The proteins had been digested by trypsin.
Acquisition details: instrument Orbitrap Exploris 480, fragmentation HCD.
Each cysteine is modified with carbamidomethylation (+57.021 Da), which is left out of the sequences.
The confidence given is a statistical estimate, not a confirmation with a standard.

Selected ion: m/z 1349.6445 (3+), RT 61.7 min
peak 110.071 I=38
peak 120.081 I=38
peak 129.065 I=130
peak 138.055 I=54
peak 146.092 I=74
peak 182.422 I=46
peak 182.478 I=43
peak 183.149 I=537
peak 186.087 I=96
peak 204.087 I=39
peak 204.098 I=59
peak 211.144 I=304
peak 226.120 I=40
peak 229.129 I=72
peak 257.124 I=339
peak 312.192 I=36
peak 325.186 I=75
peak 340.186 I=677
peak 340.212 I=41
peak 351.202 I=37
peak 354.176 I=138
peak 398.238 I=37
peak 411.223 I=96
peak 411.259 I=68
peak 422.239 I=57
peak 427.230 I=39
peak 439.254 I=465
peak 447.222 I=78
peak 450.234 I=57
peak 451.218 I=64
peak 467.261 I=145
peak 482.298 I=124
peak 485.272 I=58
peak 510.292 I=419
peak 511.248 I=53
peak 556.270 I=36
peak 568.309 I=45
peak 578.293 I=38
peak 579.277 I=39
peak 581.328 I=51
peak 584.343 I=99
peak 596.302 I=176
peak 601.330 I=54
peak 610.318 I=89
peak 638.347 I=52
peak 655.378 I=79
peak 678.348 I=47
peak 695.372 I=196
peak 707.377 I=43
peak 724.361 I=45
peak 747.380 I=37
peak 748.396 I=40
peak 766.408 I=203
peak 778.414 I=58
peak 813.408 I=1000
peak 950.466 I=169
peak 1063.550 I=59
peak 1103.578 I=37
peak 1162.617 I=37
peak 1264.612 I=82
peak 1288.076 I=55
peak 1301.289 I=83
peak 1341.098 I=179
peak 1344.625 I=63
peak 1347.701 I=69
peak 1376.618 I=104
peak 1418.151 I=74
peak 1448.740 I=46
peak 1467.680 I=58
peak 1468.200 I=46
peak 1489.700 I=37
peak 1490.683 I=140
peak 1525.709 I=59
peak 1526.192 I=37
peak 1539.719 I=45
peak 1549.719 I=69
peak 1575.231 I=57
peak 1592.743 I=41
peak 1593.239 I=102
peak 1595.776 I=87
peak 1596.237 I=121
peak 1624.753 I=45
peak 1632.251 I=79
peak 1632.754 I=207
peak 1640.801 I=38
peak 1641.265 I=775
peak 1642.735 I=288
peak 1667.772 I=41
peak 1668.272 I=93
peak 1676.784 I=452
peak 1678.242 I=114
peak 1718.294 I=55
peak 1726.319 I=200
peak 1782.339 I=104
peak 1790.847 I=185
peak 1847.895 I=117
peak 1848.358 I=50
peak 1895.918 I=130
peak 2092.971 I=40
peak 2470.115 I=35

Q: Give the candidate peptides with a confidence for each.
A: AGQPIEVAPSYVFLACNHCSSYFTGQVLHPN(+0.98)GGAIVNA
Estimated probability: 0.95
Not ruled out: none found

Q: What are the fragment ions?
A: 204.10 y(2)+; 601.33 y(7)+; 813.41 y(9)+; 950.47 y(10)+; 1063.55 y(11)+; 1162.62 y(12)+; 1347.70 y(14)+; 1448.74 y(15)+; 2092.97 y(20)+; 1288.08 y(24)++; 1344.63 y(25)++; 1418.15 y(26)++; 1467.68 y(27)++; 1592.74 y(29)++; 1641.27 y(30)++; 1676.78 y(31)++; 1726.32 y(32)++; 1790.85 y(33)++; 1895.92 y(35)++; 129.07 b(2)+; 257.12 b(3)+; 354.18 b(4)+; 467.26 b(5)+; 596.30 b(6)+; 695.37 b(7)+; 766.41 b(8)+; 186.09 y(2)-H2O+; 398.24 y(4)-H2O+; 1632.25 y(30)-H2O++; 1632.75 y(30)-NH3++; 1667.77 y(31)-H2O++; 1668.27 y(31)-NH3++; 1782.34 y(33)-NH3++; 450.23 b(5)-NH3+; 578.29 b(6)-H2O+; 579.28 b(6)-NH3+; 678.35 b(7)-NH3+; 748.40 b(8)-H2O+; 229.13 a(3)+; 568.31 a(6)+; 183.15 int(PI-CO); 211.14 int(PI); 226.12 int(QP); 340.19 int(PIE); 439.25 int(PIEV); 447.22 int(PSYV); 510.29 int(PIEVA); 511.25 int(PN(+0.98)GGAI); 707.38 int(PSYVFL); 110.07 imm. H; 120.08 imm. F; 1593.24 y(29)++ 13C

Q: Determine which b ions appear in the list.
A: b2, b3, b4, b5, b6, b7 and b8.

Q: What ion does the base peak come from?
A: The ion at m/z 813.408 is y(9)+, corresponding to the last 9 residues (PNGGAIVNA), charge 1+.

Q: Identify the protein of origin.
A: 3-oxoacyl-[acyl-carrier-protein] reductase (HID58_042886, A0ABQ8BGB3, Brassica napus), residues 256 to 293.

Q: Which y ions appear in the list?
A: y2, y7, y9, y10, y11, y12, y14, y15, y20, y24, y25, y26, y27, y29, y30, y31, y32, y33 and y35.